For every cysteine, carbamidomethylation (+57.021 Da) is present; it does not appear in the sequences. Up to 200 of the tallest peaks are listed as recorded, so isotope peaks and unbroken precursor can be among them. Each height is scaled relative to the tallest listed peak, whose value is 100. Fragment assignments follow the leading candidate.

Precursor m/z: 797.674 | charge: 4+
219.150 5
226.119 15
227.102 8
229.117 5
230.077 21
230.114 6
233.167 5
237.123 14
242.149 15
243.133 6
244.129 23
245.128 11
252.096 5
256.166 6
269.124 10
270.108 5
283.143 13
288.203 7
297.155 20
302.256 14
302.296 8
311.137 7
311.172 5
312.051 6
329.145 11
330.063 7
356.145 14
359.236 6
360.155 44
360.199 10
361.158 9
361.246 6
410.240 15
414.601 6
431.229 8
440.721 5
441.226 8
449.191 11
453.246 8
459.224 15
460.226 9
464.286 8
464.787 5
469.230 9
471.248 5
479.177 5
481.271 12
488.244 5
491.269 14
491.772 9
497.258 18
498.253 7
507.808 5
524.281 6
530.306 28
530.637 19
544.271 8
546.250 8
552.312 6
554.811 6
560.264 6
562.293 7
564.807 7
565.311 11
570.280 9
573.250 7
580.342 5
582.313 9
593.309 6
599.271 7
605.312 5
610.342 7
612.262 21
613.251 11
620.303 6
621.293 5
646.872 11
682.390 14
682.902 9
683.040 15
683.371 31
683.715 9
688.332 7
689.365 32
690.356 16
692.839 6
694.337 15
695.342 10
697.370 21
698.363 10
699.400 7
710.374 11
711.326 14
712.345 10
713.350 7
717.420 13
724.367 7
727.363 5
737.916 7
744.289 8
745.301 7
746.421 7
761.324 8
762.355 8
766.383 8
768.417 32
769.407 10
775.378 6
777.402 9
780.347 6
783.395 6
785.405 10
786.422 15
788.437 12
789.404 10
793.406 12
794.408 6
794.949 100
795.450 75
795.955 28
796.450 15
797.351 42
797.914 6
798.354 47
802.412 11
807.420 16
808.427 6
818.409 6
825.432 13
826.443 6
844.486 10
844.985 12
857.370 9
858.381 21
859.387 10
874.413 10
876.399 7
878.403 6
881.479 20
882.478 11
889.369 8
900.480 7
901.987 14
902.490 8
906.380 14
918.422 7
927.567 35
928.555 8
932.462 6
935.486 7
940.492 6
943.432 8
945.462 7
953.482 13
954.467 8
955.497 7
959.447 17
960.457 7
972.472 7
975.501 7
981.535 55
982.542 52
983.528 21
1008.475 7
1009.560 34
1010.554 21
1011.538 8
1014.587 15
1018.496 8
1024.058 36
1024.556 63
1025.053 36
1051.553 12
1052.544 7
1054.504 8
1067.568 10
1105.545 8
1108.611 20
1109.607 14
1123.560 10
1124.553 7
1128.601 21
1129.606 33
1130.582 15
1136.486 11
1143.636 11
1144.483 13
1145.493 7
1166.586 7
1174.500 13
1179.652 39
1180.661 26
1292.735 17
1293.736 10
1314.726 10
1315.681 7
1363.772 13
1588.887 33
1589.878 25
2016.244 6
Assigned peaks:
794.949  y15^2+
795.450  y15^2+ iso1
1024.556  y19^2+ iso1
360.155  int. PFD
1179.652  y11
1025.053  y19^2+ iso2
1024.058  y19^2+
1009.560  y9
1588.887  y15
768.417  y7
683.371  y19^3+ iso1
795.955  y15^2+ iso2
530.306  y15^3+
1180.661  y11 iso1
1589.878  y15 iso1
244.129  b3
697.370  y6
297.155  y5-NH3^2+
881.479  y8
1108.611  y10
530.637  y15^3+ iso1
497.258  y4
1292.735  y12
807.420  b8-H2O
796.450  y15^2+ iso3
694.337  b7-H2O
410.240  int. PQAI
459.224  int. PFDV
683.040  y19^3+
226.119  b3-H2O
786.422  y15-NH3^2+
1109.607  y10 iso1
356.145  int. PEE
682.390  y13^2+
901.987  y17^2+
1363.772  y13
953.482  b9
825.432  b8
793.406  p-NH3^4+
844.985  y16^2+ iso1
481.271  int. PQAIA
646.872  y12^2+
710.374  int. PEELLQ
882.478  y8 iso1
1123.560  b11-H2O
712.345  b7
360.199  y3
1067.568  y20^2+
844.486  y16^2+
695.342  b7-H2O iso1
1293.736  y12 iso1
469.230  int. PEEL
361.158  int. PFD iso1
460.226  int. PFDV iso1
582.313  int. PEELL
902.490  y17^2+ iso1
610.342  y5
746.421  y14^2+
599.271  b6
935.486  b9-H2O
737.916  y14-NH3^2+
713.350  b7 iso1
256.166  int. AIA
554.811  y10^2+
808.427  b8-H2O iso1
593.309  y5-NH3
580.342  int. PQAIAV
Sequence: AATPEELLQTSPFDVPQAIAVQLASLHGQR (prob. 99%)
Elemental formula: C141H227N39O45
Matched intensity: 47%
Organism: Ectocarpus siliculosus
Neutral mass: 3186.667 Da
Probably co-isolated: LDNTEGMIEASVFPVNYFTLK/3 at m/z 796.73, with b2 229.117, y3 361.246, b5 573.250, y8 981.535, y9 1128.601

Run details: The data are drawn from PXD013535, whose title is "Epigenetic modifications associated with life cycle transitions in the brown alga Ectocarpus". The sample comes from Ectocarpus siliculosus. Recorded for this sample: strain: Ec32; material: histones from isolated nuclei; extract: acid-extracted histones, SDS-PAGE gel band, protease digest. The digest was prepared with trypsin. Acquisition details: instrument Q Exactive HF-X, fragmentation HCD.